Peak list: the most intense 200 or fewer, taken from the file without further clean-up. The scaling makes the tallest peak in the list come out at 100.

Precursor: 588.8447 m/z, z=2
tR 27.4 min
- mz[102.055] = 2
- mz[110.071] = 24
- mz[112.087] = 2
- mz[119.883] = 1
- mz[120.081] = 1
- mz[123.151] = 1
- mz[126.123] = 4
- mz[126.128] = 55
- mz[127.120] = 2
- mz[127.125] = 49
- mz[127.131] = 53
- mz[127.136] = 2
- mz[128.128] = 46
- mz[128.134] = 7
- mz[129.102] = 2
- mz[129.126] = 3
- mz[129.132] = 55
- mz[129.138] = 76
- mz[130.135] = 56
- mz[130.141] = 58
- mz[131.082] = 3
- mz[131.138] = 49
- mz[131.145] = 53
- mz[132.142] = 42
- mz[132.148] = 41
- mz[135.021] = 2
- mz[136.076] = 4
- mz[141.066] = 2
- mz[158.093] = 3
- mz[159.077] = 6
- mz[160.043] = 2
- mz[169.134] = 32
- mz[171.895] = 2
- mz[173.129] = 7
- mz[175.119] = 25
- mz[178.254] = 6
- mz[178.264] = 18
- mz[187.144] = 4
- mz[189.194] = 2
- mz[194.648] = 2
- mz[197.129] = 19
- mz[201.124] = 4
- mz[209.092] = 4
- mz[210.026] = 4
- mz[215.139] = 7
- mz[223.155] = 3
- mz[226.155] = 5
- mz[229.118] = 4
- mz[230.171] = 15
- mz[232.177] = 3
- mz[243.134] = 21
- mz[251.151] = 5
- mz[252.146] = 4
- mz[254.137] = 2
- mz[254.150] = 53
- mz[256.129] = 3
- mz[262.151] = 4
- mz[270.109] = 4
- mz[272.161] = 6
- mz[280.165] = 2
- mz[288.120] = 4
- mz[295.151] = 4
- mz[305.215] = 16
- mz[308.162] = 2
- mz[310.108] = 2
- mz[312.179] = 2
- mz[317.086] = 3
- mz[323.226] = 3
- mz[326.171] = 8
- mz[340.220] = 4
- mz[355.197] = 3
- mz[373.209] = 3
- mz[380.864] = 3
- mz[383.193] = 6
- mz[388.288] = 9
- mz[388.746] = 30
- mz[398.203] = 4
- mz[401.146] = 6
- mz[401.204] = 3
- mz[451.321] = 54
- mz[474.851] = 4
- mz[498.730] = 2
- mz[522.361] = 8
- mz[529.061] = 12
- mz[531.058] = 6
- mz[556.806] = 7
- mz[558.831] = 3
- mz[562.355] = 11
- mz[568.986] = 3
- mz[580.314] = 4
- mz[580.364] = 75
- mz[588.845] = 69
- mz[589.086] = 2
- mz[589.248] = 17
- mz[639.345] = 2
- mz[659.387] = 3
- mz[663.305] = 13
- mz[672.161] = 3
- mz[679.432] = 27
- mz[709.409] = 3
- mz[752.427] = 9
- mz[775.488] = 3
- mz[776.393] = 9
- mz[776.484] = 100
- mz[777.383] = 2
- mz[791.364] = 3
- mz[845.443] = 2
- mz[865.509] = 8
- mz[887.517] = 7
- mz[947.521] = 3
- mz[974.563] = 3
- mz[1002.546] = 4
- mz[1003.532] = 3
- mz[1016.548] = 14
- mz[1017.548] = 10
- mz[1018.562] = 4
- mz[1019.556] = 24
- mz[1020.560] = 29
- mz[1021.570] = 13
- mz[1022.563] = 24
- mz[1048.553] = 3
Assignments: 451.32 (y_1), 580.36 (y_2), 679.43 (y_3), 776.48 (y_4), 388.75 (y_4²⁺), 159.08 (b_2), 272.16 (b_3), 401.20 (b_4), 562.36 (y_2-H2O), 887.52 (y_5-H2O), 141.07 (b_2-H2O), 254.15 (b_3-H2O), 383.19 (b_4-H2O), 373.21 (a_4), 588.85 (precursor²⁺), 169.13 (internal PV-CO), 187.14 (internal TL-CO), 197.13 (internal PV), 201.12 (internal VE-CO), 215.14 (internal TL), 229.12 (internal VE), 243.13 (internal LE), 308.16 (internal EPV-H2O), 326.17 (internal EPV), 102.06 (Imm-E), 305.22 (tag ion), 126.12 (tag reporter), 126.13 (tag reporter), 127.12 (tag reporter), 127.13 (tag reporter), 127.13 (tag reporter), 127.14 (tag reporter), 128.13 (tag reporter), 128.13 (tag reporter), 129.13 (tag reporter), 129.13 (tag reporter), 129.14 (tag reporter), 130.14 (tag reporter), 130.14 (tag reporter), 131.14 (tag reporter), 131.15 (tag reporter), 132.14 (tag reporter), 132.15 (tag reporter)
Proposed peptide: GTLEPVEK[+304.2071] (prob. 99%)
PTMs: a TMTpro tag on K8 | Chemical formula: C46[13C]7H90N10[15N]2O17 | Theoretical neutral mass: 1175.6722 Da | Precursor mass error: +2.2 ppm | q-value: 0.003 | Stretches of unproven order: G1-T2

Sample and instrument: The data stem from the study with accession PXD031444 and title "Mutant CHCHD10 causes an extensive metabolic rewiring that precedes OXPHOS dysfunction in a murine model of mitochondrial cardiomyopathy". The sample is from Mus musculus. Sample conditions: material: heart. The proteins underwent trypsin digestion. Precursors were fragmented using HCD; instrument: Orbitrap Fusion Lumos.